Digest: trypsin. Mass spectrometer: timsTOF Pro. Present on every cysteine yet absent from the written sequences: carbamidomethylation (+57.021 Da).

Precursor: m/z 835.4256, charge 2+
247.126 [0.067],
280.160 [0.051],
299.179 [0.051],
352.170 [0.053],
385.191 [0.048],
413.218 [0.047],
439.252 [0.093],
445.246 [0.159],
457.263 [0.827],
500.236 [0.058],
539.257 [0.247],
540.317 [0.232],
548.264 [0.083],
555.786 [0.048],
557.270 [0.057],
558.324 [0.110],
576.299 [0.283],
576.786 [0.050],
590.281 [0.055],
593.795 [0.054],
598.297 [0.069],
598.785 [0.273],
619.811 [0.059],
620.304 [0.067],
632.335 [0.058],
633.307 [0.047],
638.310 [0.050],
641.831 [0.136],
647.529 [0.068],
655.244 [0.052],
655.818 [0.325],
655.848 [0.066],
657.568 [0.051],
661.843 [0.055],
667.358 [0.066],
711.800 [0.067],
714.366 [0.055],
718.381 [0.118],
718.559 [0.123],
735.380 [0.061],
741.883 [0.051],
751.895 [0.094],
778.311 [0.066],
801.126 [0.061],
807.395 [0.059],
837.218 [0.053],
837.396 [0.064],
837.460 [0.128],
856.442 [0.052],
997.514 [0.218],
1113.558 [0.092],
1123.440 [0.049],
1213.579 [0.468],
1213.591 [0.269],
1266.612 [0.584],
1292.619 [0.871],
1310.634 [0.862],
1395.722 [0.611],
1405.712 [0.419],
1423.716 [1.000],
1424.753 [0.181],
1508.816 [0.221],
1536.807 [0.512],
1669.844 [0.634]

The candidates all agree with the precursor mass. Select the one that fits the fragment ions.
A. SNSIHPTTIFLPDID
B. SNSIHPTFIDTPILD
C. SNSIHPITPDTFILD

Answer: B, SNSIHPTFIDTPILD. Matched b and y ions stand at 4 for A, 10 for B and 6 for C.

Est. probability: 0.99
Peak identities:
- y2, 247.126
- y4-H2O, 439.252
- y4, 457.263
- b5, 539.257
- b10-NH3(2+), 548.264
- y5, 558.324
- b11-H2O(2+), 598.297
- b11-NH3(2+), 598.785
- b12(2+), 655.818
- b9, 997.514
- b11, 1213.579
- b12-H2O, 1292.619
- b12, 1310.634
- a13, 1395.722
- b13-H2O, 1405.712
- b13, 1423.716
- a14, 1508.816
- b14, 1536.807
- parent, 1669.844